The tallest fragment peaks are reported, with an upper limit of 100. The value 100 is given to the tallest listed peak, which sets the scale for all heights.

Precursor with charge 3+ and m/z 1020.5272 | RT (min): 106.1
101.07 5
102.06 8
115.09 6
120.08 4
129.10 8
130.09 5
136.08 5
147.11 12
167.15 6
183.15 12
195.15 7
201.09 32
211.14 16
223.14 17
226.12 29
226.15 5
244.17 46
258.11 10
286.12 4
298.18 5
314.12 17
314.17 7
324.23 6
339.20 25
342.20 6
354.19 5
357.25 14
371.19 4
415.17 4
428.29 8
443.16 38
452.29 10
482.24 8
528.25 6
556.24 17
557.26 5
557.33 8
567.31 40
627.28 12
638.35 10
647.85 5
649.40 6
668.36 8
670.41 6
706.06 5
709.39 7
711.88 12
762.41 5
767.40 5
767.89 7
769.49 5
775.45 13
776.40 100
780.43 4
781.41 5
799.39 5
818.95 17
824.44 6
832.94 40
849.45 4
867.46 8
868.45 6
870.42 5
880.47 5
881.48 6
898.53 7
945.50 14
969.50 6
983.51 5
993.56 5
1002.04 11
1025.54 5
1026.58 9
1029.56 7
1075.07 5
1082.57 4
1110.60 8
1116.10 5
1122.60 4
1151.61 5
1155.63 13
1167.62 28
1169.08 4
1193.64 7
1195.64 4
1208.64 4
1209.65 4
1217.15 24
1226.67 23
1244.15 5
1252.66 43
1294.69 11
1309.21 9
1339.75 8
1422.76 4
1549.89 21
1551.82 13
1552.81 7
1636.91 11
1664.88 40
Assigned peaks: 1252.66 -> y22++; 443.16 -> b4; 1167.62 -> y20++; 1217.15 -> y21++; 556.24 -> b5; 314.12 -> b3; 147.11 -> y1; 627.28 -> b6; 1309.21 -> y23++; 1110.60 -> y19++; 129.10 -> y1-H2O; 102.06 -> imm. E; 314.17 -> AEI internal; 528.25 -> a5; 649.40 -> y5; 1025.54 -> y17++; 130.09 -> y1-NH3; 1244.15 -> y22-NH3++; 1075.07 -> y18++; 101.07 -> imm. Q; 767.40 -> y12-NH3++; 286.12 -> a3; 1208.64 -> y21-NH3++; 415.17 -> a4; 120.08 -> imm. F
Match: (-17.03)-QMAEIAVNAVLTVADMERRDVDFELIK (0.90)
Modifications: cyclisation to pyroglutamate on the N-terminus; Elemental formula: C133H219N35O43S2; Theoretical neutral mass: 3058.5467 Da; Error: +4.3 ppm; Source protein: T-complex protein 1 subunit epsilon (Cct5, P80316); Position in protein: 184-210; Precursor neutral mass: 3058.560 Da; Stretches of unproven order: Q1-A3, L11-D22, F23-I26

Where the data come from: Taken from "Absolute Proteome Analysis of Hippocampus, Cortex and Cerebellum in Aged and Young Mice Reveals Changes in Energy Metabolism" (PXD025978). This one is from Mus musculus. The sample: strain: C57BL/10J; extract: SDS lysate, MED FASP LysC and trypsin digest. Digested with trypsin. Spectra from Q Exactive HF, fragmentation method HCD.